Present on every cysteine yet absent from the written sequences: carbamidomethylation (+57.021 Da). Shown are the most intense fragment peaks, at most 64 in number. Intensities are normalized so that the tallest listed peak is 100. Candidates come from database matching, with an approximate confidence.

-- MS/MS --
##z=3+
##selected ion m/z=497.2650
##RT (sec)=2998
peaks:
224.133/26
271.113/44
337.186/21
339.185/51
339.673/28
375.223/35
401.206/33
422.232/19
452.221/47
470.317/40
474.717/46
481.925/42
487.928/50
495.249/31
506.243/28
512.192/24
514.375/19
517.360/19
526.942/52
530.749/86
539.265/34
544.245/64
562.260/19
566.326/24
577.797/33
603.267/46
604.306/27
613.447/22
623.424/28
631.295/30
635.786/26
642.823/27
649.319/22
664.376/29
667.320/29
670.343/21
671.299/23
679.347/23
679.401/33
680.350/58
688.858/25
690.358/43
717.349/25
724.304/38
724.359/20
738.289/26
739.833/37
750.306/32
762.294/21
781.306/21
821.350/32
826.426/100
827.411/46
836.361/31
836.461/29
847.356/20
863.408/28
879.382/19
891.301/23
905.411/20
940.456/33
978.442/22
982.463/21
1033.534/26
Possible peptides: {"LVSIHNFNINYR": "firm, 99%"}
Mods: none
Chemical formula: C68H104N20O18
Monoisotopic mass: 1488.7837 Da
Precursor mass error: -7.1 ppm
Cleavages seen: 6 of 11
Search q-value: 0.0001
Source protein: Bone marrow proteoglycan (PRG2, P13727)
Species: Homo sapiens
Order taken from the database: V2-I4, N8-I9, N10-R12
Fragment matches: 452.22 is y3, 530.75 is y8-NH3++, 539.27 is y8++, 664.38 is b6, 679.35 is y5, 680.35 is y11-NH3++, 688.86 is y11++, 826.43 is y6, 940.46 is y7

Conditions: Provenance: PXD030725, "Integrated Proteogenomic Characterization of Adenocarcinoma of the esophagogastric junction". Taxon: Homo sapiens. Sample details: material: esophagogastric junction tissue. The sample was digested using trypsin. Source instrument: autoflex.